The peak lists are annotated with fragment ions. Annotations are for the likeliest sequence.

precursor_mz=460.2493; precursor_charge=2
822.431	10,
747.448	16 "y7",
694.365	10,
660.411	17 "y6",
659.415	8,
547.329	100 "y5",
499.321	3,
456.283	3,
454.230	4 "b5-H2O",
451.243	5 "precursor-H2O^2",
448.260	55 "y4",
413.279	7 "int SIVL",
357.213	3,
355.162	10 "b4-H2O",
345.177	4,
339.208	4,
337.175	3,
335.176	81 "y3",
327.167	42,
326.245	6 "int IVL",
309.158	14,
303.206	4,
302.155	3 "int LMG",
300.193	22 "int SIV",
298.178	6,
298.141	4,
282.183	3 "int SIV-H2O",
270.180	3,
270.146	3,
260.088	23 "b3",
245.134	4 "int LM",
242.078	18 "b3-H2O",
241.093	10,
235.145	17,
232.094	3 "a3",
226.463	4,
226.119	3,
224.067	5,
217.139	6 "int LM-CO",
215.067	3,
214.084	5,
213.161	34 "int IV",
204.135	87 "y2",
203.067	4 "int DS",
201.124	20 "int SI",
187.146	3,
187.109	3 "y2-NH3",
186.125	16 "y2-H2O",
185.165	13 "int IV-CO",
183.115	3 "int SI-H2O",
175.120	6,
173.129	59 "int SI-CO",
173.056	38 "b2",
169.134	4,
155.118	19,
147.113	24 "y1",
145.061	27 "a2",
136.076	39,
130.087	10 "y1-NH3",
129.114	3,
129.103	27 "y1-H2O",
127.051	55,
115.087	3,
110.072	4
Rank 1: GDSIVLMGK
Match probability: 99%
Other contenders: none
PTMs: none | Formula: C39H70N10O13S | Theoretical neutral mass: 918.4845 Da | Bonds covered: 7 of 8 | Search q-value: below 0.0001 | Observed mass: 918.484 Da | Order taken from the database: G1-D2

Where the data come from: The peptides come from proteins digested with trypsin. Fragment ions were generated by HCD.